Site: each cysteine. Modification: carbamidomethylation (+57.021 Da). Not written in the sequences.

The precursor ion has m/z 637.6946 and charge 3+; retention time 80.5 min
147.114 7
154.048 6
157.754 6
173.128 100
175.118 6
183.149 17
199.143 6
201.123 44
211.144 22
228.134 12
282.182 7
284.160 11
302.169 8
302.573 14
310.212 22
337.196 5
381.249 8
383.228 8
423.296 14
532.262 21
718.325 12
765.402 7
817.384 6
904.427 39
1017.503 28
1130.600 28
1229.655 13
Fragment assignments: y1 +R 175.12, y4 +HYG 532.26, y6 +AD 718.33, y7 +V 817.38, y8 +S 904.43, y9 +L 1017.50, y10 +L 1130.60, y11 +V 1229.66, b2 +TV 201.12, b3 +T 302.17, b3-H2O 284.16, b4-H2O 383.23, a2 173.13, internal PL-CO 183.15, internal PL 211.14, internal APL 282.18, internal PLV 310.21, internal VAPL 381.25, internal PLVL 423.30
Proposed sequence: TVTVAPLVLLSVADHYGR (near certain, 99%)
Modifications: none; Calculated mass: 1910.0625 Da; Precursor mass error: -0.3 ppm; Bond coverage: 10 of 17; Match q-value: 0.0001; Protein match: MPN domain-containing protein (ASPBRDRAFT_123548, A0A1L9UMY9); Position in protein: 15-32; Measured neutral mass: 1910.062 Da; Residues whose order the peaks leave open: T1-V2, V4-L7, A13-D14, H15-G17

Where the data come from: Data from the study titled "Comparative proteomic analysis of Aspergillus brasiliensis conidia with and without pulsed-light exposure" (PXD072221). The biological material was derived from Aspergillus brasiliensis CBS 101740. Sample conditions: strain: CBS 101740; material: conidia; treatment: pulsed light; dose: 1.24 J/cm2. Protease used: trypsin. The measurements were made on Q Exactive HF.